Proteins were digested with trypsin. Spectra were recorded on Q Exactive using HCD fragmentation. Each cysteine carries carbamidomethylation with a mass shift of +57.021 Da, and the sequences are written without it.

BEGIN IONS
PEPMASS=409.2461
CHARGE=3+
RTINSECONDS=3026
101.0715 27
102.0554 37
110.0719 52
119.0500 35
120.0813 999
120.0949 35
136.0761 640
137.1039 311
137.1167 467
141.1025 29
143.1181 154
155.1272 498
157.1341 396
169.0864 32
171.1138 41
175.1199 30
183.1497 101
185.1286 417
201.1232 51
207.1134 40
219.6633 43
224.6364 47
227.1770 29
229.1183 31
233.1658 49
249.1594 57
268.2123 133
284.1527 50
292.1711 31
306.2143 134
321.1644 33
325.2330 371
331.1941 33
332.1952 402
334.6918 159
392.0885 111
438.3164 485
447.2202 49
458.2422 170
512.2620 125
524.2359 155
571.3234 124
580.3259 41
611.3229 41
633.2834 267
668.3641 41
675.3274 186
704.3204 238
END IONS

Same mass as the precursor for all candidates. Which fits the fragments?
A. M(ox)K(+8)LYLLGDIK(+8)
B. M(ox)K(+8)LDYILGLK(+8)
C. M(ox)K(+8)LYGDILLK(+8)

M(ox)K(+8)LDYILGLK(+8), option B. Series b and y, matched ions: 3 for A, 8 for B and 3 for C.

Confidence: secure, 99%
Matched peaks:
m/z 136.0761: Y immonium
m/z 137.1167: y1-H2O+
m/z 155.1272: y1+
m/z 219.6633: y4++
m/z 268.2123: y2+
m/z 284.1527: b2+
m/z 325.2330: y3+
m/z 438.3164: y4+
m/z 512.2620: b4+
m/z 675.3274: b5+